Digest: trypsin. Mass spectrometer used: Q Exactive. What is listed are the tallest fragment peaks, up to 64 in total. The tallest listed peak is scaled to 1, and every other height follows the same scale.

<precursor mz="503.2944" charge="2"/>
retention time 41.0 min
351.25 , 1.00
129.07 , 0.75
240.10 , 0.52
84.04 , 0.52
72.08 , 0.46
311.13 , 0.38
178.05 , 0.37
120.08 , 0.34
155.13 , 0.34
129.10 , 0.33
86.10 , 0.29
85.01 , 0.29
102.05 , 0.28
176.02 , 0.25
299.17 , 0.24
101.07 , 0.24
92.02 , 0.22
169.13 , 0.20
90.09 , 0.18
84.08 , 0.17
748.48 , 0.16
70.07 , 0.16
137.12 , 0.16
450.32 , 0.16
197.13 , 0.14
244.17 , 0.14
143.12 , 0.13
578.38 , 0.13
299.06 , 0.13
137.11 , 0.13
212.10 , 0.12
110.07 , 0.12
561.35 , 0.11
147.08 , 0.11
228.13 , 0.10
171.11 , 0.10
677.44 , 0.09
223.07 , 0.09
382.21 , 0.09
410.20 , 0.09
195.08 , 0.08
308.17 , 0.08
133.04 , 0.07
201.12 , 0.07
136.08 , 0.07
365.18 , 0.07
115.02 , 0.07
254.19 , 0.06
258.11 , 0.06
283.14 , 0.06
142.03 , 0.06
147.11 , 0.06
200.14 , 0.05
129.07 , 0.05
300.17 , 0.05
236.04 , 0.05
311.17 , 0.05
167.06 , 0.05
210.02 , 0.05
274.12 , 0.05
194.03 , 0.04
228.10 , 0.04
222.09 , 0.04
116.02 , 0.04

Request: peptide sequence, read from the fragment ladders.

The neutral mass is 1004.574 Da for the 2+ precursor at m/z 503.2944.

The y series is read from the C-terminus and starts from water plus a proton (19.018):
y1 155.13: +136.11 = K(+8.01)
y2 254.19: +99.06 = V
y3 351.25: +97.06 = P
y4 450.32: +99.07 = V
y5 578.38: +128.06 = Q
y6 677.44: +99.06 = V
y7 748.48: +71.04 = A
Final y -> MH+: 257.10 = a gap, perhaps A + W, or C(+57.02) + P, or E + Q

These singly charged ions give only part of the sequence: (257.10 Da)AVQVPVK[Label:13C(6)15N(2)].

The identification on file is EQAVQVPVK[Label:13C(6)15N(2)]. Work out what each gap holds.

EQ weighs 257.101, for the gap of 257.10.
Its calculated mass is 1004.575 Da, and the precursor gives 1004.574.

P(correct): 99%
Explained peaks: 70.07 = imm. P, 72.08 = imm. V, 84.04 = imm. E-H2O, 101.07 = imm. Q, 102.05 = a1, 137.12 = y1-H2O, 155.13 = y1, 240.10 = b2-H2O, 254.19 = y2, 258.11 = b2, 299.17 = int. QAV, 311.13 = b3-H2O, 351.25 = y3, 410.20 = b4-H2O, 450.32 = y4, 561.35 = y5-NH3, 578.38 = y5, 677.44 = y6, 748.48 = y7